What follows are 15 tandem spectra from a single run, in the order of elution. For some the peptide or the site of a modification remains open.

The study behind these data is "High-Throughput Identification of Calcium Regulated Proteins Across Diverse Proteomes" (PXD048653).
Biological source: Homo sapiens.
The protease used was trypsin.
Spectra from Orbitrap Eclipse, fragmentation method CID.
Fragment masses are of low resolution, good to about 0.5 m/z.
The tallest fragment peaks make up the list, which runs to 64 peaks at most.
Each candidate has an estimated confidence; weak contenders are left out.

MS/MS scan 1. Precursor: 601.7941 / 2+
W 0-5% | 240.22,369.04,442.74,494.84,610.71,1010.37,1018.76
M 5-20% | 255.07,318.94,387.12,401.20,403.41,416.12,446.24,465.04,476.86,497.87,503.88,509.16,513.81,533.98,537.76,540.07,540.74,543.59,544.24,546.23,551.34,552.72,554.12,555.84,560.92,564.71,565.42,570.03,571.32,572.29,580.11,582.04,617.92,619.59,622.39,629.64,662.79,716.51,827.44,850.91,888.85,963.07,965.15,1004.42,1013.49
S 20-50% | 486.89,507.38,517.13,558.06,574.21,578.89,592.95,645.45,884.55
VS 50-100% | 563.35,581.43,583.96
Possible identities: {"(ac)-M(ox)EPAAAATVQR": 0.95}
Modified residues: acetylation on the N-terminus and oxidation on M1
Formula: C49H83N15O18S
Precursor neutral mass: 1201.574 Da
Peak identities: b2 318.94, b3 416.12, y9++ 442.74, y10++ 507.38, b5-H2O 540.07, b5 558.06, y5 574.21, parent-H2O++ 592.95, y6 645.45, y7 716.51, y9 884.55, b10-H2O 1010.37, y10 1013.49

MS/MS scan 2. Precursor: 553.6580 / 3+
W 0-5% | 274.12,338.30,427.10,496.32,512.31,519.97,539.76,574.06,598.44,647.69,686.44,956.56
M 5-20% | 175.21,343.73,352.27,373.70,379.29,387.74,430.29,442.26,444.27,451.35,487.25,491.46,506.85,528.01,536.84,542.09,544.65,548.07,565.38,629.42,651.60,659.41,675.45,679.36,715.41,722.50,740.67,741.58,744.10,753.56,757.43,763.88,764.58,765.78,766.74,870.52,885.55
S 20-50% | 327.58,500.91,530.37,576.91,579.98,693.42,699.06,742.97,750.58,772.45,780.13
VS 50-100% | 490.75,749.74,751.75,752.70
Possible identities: {"(tmtpro)-RQNALLEQQVR": 0.99}
Modified residues: a TMTpro tag on the N-terminus
Formula: C64[13C]7H124N22[15N]2O21
Precursor neutral mass: 1657.952 Da
Peak identities: y1 175.21, y2 274.12, b3++ 352.27, b4++ 387.74, b5++ 444.27, b6++ 500.91, y4-H2O 512.31, y4 530.37, b7++ 565.38, b8++ 629.42, y5 659.41, a3 675.45, b3-NH3 686.44, b9++ 693.42, b10++ 742.97, b4-NH3 757.43, y6 772.45, y7 885.55, y8 956.56

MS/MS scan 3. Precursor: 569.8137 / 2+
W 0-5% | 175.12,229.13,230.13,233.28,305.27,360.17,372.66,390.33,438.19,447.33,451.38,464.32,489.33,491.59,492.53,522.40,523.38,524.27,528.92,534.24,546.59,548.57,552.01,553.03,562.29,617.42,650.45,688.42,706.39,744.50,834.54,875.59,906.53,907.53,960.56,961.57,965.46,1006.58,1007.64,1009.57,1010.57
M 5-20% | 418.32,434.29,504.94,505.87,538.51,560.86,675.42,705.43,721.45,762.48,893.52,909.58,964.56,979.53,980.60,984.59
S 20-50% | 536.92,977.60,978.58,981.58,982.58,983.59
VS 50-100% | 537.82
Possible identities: {"(tmtpro)-EGALSMAR": 0.90}
Modified residues: a TMTpro tag on the N-terminus
Formula: C41[13C]7H84N12[15N]2O15S
Precursor neutral mass: 1137.613 Da
Peak identities: b1 434.29, parent-H2O++ 560.86, b3 562.29, b4 675.42, y7-NH3 688.42, y7 705.43, y7 isotope 706.39, b5-H2O 744.50, b5 762.48, b6 893.52, b7 964.56, b7 isotope 965.46

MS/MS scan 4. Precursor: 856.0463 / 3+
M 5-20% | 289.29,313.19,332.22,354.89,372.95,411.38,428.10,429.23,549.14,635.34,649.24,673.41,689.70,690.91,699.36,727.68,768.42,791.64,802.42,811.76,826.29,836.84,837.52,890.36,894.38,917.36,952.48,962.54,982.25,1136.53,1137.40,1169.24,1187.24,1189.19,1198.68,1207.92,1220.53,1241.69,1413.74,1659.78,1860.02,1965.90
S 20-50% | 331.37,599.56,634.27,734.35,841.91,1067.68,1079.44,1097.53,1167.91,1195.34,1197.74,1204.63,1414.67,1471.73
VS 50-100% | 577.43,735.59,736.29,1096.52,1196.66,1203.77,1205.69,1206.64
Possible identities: {"(tmtpro)-ENSVC(cam)SDTSESSAAEFDDRR": 0.99}
Modified residues: a TMTpro tag on the N-terminus and carbamidomethylation on C5
Formula: C95[13C]7H161N29[15N]2O44S
Precursor neutral mass: 2565.117 Da
Peak identities: y2-H2O 313.19, y2 331.37, y5++ 354.89, b7++ 549.14, y10++ 577.43, b8++ 599.56, b4 734.35, y13++ 735.59, y15++ 836.84, y6 837.52, y7-H2O 890.36, b5 894.38, y16++ 917.36, y8-NH3 962.54, b7-NH3 1079.44, b7 1096.52, b7 isotope 1097.53, y10-NH3 1136.53, b19++ 1196.66, b10 1413.74

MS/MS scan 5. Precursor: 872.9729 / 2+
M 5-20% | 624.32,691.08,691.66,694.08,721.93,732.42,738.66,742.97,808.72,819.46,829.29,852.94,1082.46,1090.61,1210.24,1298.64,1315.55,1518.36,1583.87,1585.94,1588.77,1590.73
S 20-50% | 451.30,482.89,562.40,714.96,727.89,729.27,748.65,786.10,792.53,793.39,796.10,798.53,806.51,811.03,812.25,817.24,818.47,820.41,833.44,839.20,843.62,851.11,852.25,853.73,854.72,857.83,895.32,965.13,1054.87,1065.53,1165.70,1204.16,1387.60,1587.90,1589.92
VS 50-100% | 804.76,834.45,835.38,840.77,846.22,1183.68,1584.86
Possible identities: {"(tmtpro)-AADETLC(cam)QTK(tmtpro)": 0.90}
Modified residues: a TMTpro tag on the N-terminus, carbamidomethylation on C7 and a TMTpro tag on K10
Formula: C61[13C]14H127N15[15N]4O25S
Precursor neutral mass: 1743.931 Da
Peak identities: y1 451.30, b3 562.40, b4 691.66, b5 792.53, y4 840.77, y6 1054.87, b7 1065.53, y7-H2O or a8 1165.70, y7 1183.68, y8 1298.64

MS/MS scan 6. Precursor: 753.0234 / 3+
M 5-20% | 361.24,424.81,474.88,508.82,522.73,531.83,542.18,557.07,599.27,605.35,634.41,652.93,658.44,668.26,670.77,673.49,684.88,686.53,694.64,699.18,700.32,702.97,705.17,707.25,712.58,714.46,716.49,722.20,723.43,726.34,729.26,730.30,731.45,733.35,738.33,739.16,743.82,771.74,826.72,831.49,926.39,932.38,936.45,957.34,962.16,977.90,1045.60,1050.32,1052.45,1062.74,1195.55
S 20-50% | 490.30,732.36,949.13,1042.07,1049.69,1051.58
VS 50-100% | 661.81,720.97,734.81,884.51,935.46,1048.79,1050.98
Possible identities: {"(tmtpro)-TVEDADMELTSRDEGER": 0.99}
Modified residues: a TMTpro tag on the N-terminus
Formula: C84[13C]7H150N24[15N]2O38S
Precursor neutral mass: 2256.048 Da
Peak identities: y3 361.24, y7++ 424.81, y4 490.30, y9-H2O++ 522.73, y9++ 531.83, y14+++ 542.18, y5 605.35, b3 634.41, y11-H2O++ 652.93, y11++ 661.81, b13++ 884.51, y16++ 926.39, y8-NH3 932.38, b6 935.46, b6 isotope 936.45, b14++ 949.13, b16++ 1042.07, y9 1062.74, b8 1195.55

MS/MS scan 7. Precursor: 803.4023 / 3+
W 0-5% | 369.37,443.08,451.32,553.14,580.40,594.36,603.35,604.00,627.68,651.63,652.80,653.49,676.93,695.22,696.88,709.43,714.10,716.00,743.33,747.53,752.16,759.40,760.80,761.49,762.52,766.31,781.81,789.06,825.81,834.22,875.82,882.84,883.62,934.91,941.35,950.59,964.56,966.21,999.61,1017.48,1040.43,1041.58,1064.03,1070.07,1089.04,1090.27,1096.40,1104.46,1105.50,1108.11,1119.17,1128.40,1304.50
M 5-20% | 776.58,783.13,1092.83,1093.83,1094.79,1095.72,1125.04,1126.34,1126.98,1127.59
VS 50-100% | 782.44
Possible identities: {"(tmtpro)-K(tmtpro)FGYTVSEENYM(ox)C(cam)R": 0.90}
Modified residues: a TMTpro tag on the N-terminus, a TMTpro tag on K1, oxidation on M12 and carbamidomethylation on C13
Formula: C93[13C]14H164N22[15N]4O32S2
Precursor neutral mass: 2407.185 Da
Peak identities: b5++ 603.35, y8 1104.46

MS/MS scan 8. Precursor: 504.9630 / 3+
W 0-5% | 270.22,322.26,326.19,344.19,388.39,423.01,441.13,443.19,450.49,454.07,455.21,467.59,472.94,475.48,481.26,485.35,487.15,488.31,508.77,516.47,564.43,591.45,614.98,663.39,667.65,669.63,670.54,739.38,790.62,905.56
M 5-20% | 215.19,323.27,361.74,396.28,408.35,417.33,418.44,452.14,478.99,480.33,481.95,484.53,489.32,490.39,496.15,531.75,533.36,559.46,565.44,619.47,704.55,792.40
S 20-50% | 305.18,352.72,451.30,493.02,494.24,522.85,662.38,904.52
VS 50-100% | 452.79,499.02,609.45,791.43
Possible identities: {"(tmtpro)-IDEELTGK(tmtpro)": 0.99}
Modified residues: a TMTpro tag on the N-terminus and a TMTpro tag on K8
Formula: C54[13C]14H115N11[15N]4O22
Precursor neutral mass: 1511.867 Da
Peak identities: y3++ 305.18, y4++ 361.74, b4++ 396.28, y5-H2O++ 417.33, y1 451.30, y1 isotope 452.14, b5++ 452.79, b6-H2O++ 494.24, parent-H2O+++ 499.02, b7-H2O++ 522.85, b2 533.36, y3 609.45, b3 662.38, b3 isotope 663.39, b4 791.43, b4 isotope 792.40, b5 904.52, b5 isotope 905.56

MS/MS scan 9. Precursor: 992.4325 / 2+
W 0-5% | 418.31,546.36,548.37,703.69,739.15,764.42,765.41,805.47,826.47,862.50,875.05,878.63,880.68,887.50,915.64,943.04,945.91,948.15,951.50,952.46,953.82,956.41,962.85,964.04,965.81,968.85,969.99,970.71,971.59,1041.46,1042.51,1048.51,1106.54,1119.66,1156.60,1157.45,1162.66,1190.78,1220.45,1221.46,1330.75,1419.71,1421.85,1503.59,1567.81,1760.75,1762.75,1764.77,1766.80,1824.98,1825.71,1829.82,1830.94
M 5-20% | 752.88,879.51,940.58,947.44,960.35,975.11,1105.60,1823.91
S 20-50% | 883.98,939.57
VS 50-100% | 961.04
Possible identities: {"(tmtpro)-LC(cam)ADDEC(cam)SM(ox)LMYR": 0.50, "(tmtpro)-LC(cam)ADDEC(cam)SMLM(ox)YR": 0.35}
The fragments leave the site open.
Precursor neutral mass: 1982.850 Da
Peak identities (best match): b1 418.31, b4 764.42, b5 879.51, b5 isotope 880.68, y8 1105.60, y8 isotope 1106.54, y9 1220.45

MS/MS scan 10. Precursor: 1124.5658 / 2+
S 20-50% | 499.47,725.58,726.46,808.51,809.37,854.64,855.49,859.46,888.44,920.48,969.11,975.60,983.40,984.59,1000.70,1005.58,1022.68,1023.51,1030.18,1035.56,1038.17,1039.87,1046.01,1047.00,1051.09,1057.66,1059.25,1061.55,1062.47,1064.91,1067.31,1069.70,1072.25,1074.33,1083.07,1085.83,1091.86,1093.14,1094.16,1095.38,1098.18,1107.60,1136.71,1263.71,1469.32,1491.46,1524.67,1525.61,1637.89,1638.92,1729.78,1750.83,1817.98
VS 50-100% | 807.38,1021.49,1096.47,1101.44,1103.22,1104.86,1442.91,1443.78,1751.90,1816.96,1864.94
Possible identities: {"(tmtpro)-ESGNDTIDEEELILPNR": 0.90}
Modified residues: a TMTpro tag on the N-terminus
Formula: C88[13C]7H155N23[15N]2O37
Precursor neutral mass: 2247.117 Da
Peak identities: y4 499.47, y6 725.58, b5 807.38, b5 isotope 808.51, y7 854.64, y7 isotope 855.49, y8 983.40, b7 1021.49, b7 isotope 1022.68, b8 1136.71

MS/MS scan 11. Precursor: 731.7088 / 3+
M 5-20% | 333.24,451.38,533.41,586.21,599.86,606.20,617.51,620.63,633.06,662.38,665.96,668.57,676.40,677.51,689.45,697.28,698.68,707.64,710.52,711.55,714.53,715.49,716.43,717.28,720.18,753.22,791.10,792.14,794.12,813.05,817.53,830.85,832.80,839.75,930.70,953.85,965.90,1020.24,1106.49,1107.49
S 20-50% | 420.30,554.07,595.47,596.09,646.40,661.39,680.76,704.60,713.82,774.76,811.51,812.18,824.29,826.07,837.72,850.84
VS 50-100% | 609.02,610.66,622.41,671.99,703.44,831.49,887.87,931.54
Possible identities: {"(tmtpro)-C(cam)GPDGGEEIASIGILSSAR": 0.90}
Modified residues: a TMTpro tag on the N-terminus and carbamidomethylation on C1
Formula: C85[13C]7H154N24[15N]2O33S
Precursor neutral mass: 2192.105 Da
Peak identities: y3 333.24, y4 420.30, y5 533.41, y12++ 609.02, b9++ 610.66, y6 646.40, b11++ 689.45, y7 703.44, b4-H2O 716.43, b13++ 774.76, b14++ 830.85, b15++ 887.87, b8 1106.49

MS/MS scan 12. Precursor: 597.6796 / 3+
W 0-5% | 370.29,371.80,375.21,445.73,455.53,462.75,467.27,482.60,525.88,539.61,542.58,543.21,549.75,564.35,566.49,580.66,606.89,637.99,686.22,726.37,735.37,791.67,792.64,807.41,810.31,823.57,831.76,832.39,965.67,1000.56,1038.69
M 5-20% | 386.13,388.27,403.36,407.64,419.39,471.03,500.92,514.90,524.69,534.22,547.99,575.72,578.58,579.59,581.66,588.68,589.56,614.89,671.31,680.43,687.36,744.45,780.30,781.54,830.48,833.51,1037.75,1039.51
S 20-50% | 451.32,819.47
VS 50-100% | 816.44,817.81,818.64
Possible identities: {"(tmtpro)-DPPDVLDRQK(tmtpro)": 0.85, "(tmtpro)-NDMDK(tmtpro)QK(tmtpro)": 0.05}
More than one peptide fits the precursor and some of the fragments.
Modified residues: a TMTpro tag on the N-terminus and a TMTpro tag on K10
Formula: C66[13C]14H133N17[15N]4O24
Precursor neutral mass: 1790.017 Da
Peak identities (best match): y1 451.32, y2 579.59, y2 isotope 580.66, y7++ 589.56, y3 735.37

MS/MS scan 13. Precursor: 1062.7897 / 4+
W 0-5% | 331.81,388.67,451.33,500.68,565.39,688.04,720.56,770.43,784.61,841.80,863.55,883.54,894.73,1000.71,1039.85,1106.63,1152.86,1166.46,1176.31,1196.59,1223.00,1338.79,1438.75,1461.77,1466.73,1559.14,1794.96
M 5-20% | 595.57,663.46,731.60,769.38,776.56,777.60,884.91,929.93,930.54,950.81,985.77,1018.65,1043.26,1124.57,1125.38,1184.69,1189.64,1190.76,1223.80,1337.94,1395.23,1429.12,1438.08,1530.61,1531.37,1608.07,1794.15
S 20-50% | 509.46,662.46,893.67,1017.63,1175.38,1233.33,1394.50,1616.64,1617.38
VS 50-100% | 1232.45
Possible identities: {"(tmtpro)-LNVFK(tmtpro)NDQDTWDYTNPNLSGQGDPGSNPNK(tmtpro)": 0.99}
Modified residues: a TMTpro tag on the N-terminus, a TMTpro tag on K5 and a TMTpro tag on K30
Formula: C167[13C]21H286N44[15N]6O61
Precursor neutral mass: 4247.130 Da
Peak identities: y3++ 331.81, y1 451.33, y7++ 509.46, y2 565.39, y9++ 595.57, y3 662.46, y3 isotope 663.46, y11++ 688.04, b7++ 720.56, y12++ 731.60, y4 776.56, y4 isotope 777.60, b8++ 784.61, y5 863.55, y15++ 893.67, y16++ 950.81, b11++ 985.77, y7 1017.63, y7 isotope 1018.65, b12++ 1043.26, b13++ 1124.57, b14++ 1175.38, y9 1189.64, b15++ 1232.45, b17++ 1337.94, b18++ 1394.50, b19++ 1438.08, y12 1461.77, b21++ 1530.61, b22++ 1559.14, b23++ 1616.64, b27++ 1794.15

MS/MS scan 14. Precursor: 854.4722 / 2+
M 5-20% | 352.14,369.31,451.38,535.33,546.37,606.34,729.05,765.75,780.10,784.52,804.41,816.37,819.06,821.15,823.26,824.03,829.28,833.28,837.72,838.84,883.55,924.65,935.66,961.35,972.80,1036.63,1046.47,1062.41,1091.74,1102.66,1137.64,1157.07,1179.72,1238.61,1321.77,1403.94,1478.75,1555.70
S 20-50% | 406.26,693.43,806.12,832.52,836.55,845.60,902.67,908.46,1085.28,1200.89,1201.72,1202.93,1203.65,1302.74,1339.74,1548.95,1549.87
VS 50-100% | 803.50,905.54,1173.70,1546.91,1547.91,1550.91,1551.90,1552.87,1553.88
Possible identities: {"(tmtpro)-TEASLVWFTPPR": 0.99}
Modified residues: a TMTpro tag on the N-terminus
Formula: C74[13C]7H123N17[15N]2O21
Precursor neutral mass: 1706.930 Da
Peak identities: y3 369.31, b1 406.26, b2 535.33, b3 606.34, b4 693.43, y6 803.50, y6 isotope 804.41, parent-H2O++ 845.60, y7 902.67, b6 905.54, b7 1091.74, y9 1102.66, y10 1173.70, b8 1238.61, y11 1302.74, b9-H2O 1321.77, b9 1339.74

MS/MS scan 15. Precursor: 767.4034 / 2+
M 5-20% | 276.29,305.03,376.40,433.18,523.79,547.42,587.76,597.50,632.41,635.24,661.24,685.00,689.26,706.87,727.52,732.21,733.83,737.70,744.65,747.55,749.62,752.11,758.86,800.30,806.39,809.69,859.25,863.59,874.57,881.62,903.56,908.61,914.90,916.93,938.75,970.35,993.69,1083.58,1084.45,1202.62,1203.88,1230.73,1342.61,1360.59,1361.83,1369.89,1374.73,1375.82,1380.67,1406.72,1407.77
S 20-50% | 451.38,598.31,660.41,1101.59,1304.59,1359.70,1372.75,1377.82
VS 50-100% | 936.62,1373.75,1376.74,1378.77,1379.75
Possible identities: {"(tmtpro)-QNIFEFFER": 0.99}
Modified residues: a TMTpro tag on the N-terminus
Formula: C66[13C]7H105N15[15N]2O19
Precursor neutral mass: 1532.792 Da
Peak identities: b1 or y3-H2O 433.18, y3 451.38, b2 547.42, y4 598.31, a3 632.41, b3 660.41, b3 isotope 661.24, y5 727.52, y6 874.57, a5 908.61, b5 936.62, b6 1083.58, b6 isotope 1084.45, y8 1101.59, a7 1202.62, b7 1230.73, b8-NH3 1342.61, b8 1359.70, b8 isotope 1360.59